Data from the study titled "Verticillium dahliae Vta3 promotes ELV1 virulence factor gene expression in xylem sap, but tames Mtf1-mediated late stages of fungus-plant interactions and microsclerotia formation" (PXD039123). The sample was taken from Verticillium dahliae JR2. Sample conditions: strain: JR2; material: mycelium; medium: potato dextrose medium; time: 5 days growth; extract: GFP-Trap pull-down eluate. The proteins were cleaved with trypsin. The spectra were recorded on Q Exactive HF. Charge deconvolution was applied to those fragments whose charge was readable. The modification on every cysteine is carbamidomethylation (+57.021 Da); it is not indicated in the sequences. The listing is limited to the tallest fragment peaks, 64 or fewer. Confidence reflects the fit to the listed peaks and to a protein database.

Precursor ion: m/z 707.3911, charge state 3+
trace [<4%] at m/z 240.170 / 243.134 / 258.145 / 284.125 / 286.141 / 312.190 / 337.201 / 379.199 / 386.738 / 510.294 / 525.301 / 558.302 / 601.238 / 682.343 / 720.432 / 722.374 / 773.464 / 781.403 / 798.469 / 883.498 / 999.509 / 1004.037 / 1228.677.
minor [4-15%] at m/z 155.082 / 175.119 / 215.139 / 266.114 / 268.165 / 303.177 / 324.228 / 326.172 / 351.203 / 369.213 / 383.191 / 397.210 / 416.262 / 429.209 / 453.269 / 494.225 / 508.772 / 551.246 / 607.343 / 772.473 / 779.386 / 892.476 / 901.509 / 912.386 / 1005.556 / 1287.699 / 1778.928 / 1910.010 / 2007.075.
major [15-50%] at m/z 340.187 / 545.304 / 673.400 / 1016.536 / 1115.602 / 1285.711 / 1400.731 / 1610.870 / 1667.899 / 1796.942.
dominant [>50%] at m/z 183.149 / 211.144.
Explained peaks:
175.119 y1
303.177 y2
416.262 y3
545.304 y4
673.400 y5
337.201 y5(2+)
772.473 y6
386.738 y6(2+)
901.509 y7
1016.536 y8
508.772 y8(2+)
1115.602 y9
558.302 y9(2+)
1228.677 y10
1285.711 y11
1400.731 y12
1610.870 y14
1667.899 y15
1796.942 y16
1910.010 y17
2007.075 y18
1004.037 y18(2+)
211.144 b2
324.228 b3
453.269 b4
510.294 b5
607.343 b6
720.432 b7
892.476 b9
1005.556 b10
883.498 y7-H2O
999.509 y8-NH3
1778.928 y16-H2O
183.149 a2
155.082 internal GP
215.139 internal IE-CO
243.134 internal IE
258.145 internal KE
266.114 internal EGP-H2O
268.165 internal GPI
284.125 internal EGP
286.141 internal IDG
326.172 internal PID
340.187 internal PIE
383.191 internal GPID
397.210 internal PIEG
Proposed sequence: IPIEGPIDGLVDEVKELQR
Estimated confidence: 99%
Mods: none
Elemental formula: C94H158N24O31
Precursor mass error: -0.5 ppm
Intensity explained: 90%
Backbone bonds with an ion: 18 of 18
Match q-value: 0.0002